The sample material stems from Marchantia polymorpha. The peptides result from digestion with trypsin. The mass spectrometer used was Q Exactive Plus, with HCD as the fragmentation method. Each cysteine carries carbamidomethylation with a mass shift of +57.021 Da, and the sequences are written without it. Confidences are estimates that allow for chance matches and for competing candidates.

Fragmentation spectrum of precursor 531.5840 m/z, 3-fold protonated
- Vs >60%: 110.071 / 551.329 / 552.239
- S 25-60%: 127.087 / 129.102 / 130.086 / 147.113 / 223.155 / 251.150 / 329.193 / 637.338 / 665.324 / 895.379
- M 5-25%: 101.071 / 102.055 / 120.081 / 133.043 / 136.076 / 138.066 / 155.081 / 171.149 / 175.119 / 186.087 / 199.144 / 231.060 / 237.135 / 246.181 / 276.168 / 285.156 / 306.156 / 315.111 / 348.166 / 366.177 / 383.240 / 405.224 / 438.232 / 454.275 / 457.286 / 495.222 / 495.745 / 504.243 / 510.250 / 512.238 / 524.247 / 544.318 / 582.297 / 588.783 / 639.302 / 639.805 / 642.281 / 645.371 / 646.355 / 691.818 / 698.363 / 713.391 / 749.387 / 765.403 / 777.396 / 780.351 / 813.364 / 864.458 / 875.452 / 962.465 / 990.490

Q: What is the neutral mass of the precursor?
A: Evaluating 3 × (m/z − 1.00728) gives 1591.730 Da.

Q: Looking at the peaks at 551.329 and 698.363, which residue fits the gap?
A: Gap 147.034: methionine (M) with oxidation, residue mass 147.035.

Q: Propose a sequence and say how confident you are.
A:
* HLDEGLDDM[Oxidation]PAHVK | 99%

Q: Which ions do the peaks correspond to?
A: {"110.071": "immonium H", "551.329": "y5", "552.239": "b5", "251.150": "b2", "129.102": "y1-H2O", "895.379": "b8", "223.155": "a2", "147.113": "y1", "665.324": "b6", "130.086": "y1-NH3", "510.250": "precursor-CH4SO 3+", "276.168": "y5 2+", "405.224": "PAHV internal", "306.156": "PAH internal", "780.351": "b7", "383.240": "y3", "246.181": "y2", "231.060": "DD internal", "366.177": "b3", "495.222": "b4", "348.166": "b3-H2O", "237.135": "HV internal", "454.275": "y4", "102.055": "immonium E", "524.247": "a5", "698.363": "y6"}